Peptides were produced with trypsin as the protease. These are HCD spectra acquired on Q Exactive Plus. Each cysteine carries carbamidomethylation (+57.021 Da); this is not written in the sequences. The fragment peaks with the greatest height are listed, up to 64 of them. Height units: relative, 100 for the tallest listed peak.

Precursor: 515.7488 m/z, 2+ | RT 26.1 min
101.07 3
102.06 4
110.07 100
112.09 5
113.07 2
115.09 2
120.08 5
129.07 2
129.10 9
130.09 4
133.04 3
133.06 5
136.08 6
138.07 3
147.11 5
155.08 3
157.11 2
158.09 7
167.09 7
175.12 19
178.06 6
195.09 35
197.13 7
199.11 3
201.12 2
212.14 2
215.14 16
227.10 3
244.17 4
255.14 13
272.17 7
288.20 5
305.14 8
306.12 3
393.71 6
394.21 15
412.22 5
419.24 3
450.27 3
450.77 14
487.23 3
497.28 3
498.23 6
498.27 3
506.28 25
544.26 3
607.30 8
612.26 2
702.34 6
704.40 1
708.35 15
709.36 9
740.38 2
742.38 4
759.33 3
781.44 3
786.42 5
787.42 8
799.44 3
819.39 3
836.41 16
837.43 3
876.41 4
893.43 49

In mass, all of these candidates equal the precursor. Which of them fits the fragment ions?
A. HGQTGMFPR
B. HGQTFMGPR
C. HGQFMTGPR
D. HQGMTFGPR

Best fit: A
b and y ions matched in the spectrum: 10 for A, 8 for B, 7 for C and 5 for D.

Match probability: 99%
Ion assignments: {"110.07": "imm. H", "893.43": "y8", "195.09": "b2", "175.12": "y1", "836.41": "y7", "708.35": "y6", "255.14": "y2-NH3", "305.14": "b3-H2O", "607.30": "y5", "272.17": "y2", "167.09": "a2", "158.09": "y1-NH3", "112.09": "imm. R-NH3", "120.08": "imm. F", "876.41": "y8-NH3", "759.33": "b7", "819.39": "y7-NH3", "306.12": "b3-NH3", "101.07": "imm. Q", "419.24": "y3", "157.11": "y1-H2O", "612.26": "b6"}